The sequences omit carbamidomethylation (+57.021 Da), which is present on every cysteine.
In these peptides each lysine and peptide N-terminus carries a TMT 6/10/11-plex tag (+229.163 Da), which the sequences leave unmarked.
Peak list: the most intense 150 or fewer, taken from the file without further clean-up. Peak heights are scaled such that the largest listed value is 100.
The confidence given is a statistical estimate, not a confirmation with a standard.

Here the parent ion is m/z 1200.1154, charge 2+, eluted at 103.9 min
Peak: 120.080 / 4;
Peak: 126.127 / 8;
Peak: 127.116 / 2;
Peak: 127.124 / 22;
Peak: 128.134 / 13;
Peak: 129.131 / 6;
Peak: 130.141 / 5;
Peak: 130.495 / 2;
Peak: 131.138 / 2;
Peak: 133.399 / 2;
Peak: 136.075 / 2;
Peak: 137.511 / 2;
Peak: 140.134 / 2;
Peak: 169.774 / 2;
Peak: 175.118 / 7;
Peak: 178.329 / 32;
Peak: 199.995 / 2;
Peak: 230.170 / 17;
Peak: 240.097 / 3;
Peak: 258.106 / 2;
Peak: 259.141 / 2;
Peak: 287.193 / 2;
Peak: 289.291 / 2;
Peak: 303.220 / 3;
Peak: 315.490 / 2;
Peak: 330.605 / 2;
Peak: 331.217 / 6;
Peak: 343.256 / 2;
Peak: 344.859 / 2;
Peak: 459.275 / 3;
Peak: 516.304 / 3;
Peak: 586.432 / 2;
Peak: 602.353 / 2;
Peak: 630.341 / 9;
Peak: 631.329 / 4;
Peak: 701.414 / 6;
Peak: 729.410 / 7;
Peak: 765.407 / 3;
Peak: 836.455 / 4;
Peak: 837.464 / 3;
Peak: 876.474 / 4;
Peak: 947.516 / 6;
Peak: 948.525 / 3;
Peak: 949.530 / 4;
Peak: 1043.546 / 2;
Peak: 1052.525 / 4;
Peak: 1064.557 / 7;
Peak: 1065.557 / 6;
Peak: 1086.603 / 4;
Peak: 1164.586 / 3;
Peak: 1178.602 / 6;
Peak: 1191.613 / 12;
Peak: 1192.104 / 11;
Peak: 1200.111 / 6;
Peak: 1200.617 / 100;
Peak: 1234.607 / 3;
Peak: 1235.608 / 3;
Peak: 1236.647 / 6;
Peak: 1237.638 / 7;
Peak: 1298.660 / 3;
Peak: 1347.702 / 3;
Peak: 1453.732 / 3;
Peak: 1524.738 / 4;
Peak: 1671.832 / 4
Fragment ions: y1 = 175.118, y9 = 1052.525, y11 = 1236.647, b1 = 331.217, b2 = 459.275, b3 = 516.304, b4 = 630.341, b5 = 729.410, b6 = 876.474, b7 = 947.516, b10 = 1234.607, b11 = 1347.702, y2-17 = 259.141, a1 = 303.220, a5 = 701.414, prec-17(2+) = 1191.613, prec(2+) = 1200.111, F immonium = 120.080, cleaved tag = 230.170, reporter = 126.127, reporter = 127.124, reporter = 128.134, reporter = 129.131, reporter = 130.141, reporter = 131.138, b7+i = 948.525, b10+i = 1235.608
Ranking: {"TQGNVFATDAILATLMSCTR": "99%"}
PTMs: only the fixed ones
Elemental formula: C99[13C]4H172N27[15N]O33S2
Monoisotopic mass: 2398.2188 Da
Error: -1.0 ppm
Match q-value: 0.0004

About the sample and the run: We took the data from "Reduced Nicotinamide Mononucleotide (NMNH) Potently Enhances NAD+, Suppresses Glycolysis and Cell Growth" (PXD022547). Source species: Homo sapiens. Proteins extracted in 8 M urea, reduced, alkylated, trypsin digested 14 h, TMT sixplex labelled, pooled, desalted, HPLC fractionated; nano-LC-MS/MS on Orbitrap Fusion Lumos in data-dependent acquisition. Sample conditions: material: cultured cells. The digestion used trypsin. Instrument and fragmentation method: Orbitrap Fusion Lumos, HCD.